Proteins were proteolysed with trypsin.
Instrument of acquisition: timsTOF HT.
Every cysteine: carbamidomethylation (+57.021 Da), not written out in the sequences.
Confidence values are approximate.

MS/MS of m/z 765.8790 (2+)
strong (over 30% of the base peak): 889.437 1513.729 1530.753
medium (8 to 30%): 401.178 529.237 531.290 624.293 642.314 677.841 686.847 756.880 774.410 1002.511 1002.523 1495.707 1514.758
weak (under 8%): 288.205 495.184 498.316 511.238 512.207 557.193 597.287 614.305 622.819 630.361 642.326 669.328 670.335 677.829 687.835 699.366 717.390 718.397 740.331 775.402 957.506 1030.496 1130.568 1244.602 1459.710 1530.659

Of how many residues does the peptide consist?
14 residues in total.

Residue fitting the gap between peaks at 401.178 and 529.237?
The spacing of 128.059 matches glutamine (Q), whose residue mass is 128.059.

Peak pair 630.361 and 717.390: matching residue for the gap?
The residue mass of serine (S) is 87.032, which matches the gap of 87.029.

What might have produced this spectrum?
ASQNQIDGSVNELR
Certainty: 99%

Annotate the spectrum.
mz,ion
288.21,y2
401.18,b4
512.21,b5-NH3
529.24,b5
531.29,y4
614.31,y11-NH3++
622.82,y11++
630.36,y5
642.33,b6
677.84,y12-H2O++
686.85,y12++
717.39,y6
740.33,b7-NH3
756.88,prec-H2O++
774.41,y7
889.44,y8
1002.52,y9
1130.57,y10
1459.71,y13
1530.75,prec

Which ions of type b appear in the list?
b4, b5 and b6.

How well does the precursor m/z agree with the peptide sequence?
Error 0.0 ppm vs. calculated m/z 765.8790.

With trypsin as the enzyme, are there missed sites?
Missed sites: 0.